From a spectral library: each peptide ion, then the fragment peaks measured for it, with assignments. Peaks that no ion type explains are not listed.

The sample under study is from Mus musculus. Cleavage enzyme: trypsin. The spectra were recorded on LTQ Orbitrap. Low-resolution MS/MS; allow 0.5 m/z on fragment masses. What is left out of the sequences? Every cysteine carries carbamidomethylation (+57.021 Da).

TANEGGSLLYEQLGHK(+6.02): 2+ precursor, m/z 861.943
1307.55 ... 33.2% (y12)
1290.66 ... 14.9% (y12-NH3)
1251.55 ... 18.0% (y11 M+1)
1250.61 ... 39.0% (y11)
1193.73 ... 31.8% (y10)
1117.44 ... 15.7% (b11-H2O)
1107.53 ... 21.3% (y9 M+1)
1106.41 ... 40.6% (y9)
993.48 ... 100.0% (y8)
989.42 ... 18.4% (b10-NH3)
880.31 ... 71.1% (y7)
852.94 ... 69.6% (parent-H2O^2+)
843.19 ... 51.3% (b9)
826.28 ... 45.8% (b9-NH3)
825.27 ... 34.6% (b9-H2O)
811.54 ... 14.7% (y15^2+)
775.82 ... 76.9% (y14^2+)
718.56 ... 29.6% (y6 M+1)
717.39 ... 69.0% (y6)
699.40 ... 30.5% (y6-H2O)
600.25 ... 22.2% (b7-NH3)
570.31 ... 24.4% (y5-H2O)
347.22 ... 26.9% (y3)
Confidence: 0.99

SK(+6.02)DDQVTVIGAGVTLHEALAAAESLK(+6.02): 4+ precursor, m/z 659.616
1006.75 ... 10.6% (b20^2+)
970.85 ... 40.3% (b19^2+)
914.25 ... 92.9% (b18^2+)
879.00 ... 76.2% (y18^2+ or b17^2+)
822.34 ... 100.0% (y17^2+)
793.70 ... 15.2% (y16^2+)
790.27 ... 18.7% (y8-H2O)
758.06 ... 49.7% (y15^2+)
729.83 ... 12.9% (y14^2+)
695.15 ... 91.7% (y7)
680.34 ... 36.1% (y13^2+)
647.75 ... 48.4% (b19^3+)
639.12 ... 28.2% (b13^2+)
624.15 ... 75.9% (y6)
610.06 ... 39.1% (b18^3+)
586.31 ... 31.8% (y18^3+ or b17^3+)
560.82 ... 26.0% (b11^2+)
553.12 ... 59.0% (y5)
525.20 ... 17.2% (b10^2+)
496.54 ... 17.4% (b9^2+)
482.23 ... 16.9% (y4)
Confidence: 0.99